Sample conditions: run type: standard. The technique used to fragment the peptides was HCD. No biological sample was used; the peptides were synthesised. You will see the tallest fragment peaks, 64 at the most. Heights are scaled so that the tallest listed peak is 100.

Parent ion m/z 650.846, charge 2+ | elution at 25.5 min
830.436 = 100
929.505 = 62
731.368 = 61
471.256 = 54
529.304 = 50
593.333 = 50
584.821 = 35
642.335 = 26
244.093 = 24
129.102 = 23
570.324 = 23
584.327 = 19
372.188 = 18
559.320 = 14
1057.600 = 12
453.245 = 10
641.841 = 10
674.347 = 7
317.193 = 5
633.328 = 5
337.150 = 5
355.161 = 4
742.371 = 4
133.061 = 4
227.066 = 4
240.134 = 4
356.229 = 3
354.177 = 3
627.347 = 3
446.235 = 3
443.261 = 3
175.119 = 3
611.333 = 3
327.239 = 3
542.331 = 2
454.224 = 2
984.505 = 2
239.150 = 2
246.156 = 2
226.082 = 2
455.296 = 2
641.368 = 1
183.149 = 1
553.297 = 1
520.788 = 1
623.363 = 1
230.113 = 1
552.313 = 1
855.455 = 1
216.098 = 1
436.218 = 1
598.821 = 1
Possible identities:
#1 DQKVVGDLEAAR [very strong, 99%]
Monoisotopic mass: 1299.6783 Da
Cleavages seen: 11 of 11
Precursor neutral mass: 1299.677 Da
Fragment annotation: y1 +R at 175.119, y2 +A at 246.156, y3 +A at 317.193, y4 +E at 446.235, y5 +L at 559.320, y6 +D at 674.347, y7 +G at 731.368, y8 +V at 830.436, y9 +V at 929.505, y10 +K at 1057.600, y10²⁺ at 529.304, y11²⁺ +Q at 593.333, b2 +DQ at 244.093, b3 +K at 372.188, b4 +V at 471.256, b5 +V at 570.324, b6 +G at 627.347, b7 +D at 742.371, b8 +L at 855.455, b9 +E at 984.505, y10-NH3²⁺ at 520.788, y11-H2O²⁺ at 584.327, y11-NH3²⁺ at 584.821, b2-H2O at 226.082, b2-NH3 at 227.066, b3-H2O at 354.177, b3-NH3 at 355.161, b4-H2O at 453.245, b4-NH3 at 454.224, b5-H2O at 552.313, b5-NH3 at 553.297, a2 at 216.098, a4 at 443.261, a5 at 542.331, prec-H2O²⁺ at 641.841, prec-NH3²⁺ at 642.335, internal-KVV at 327.239, internal-QKV at 356.229, internal-QKVV at 455.296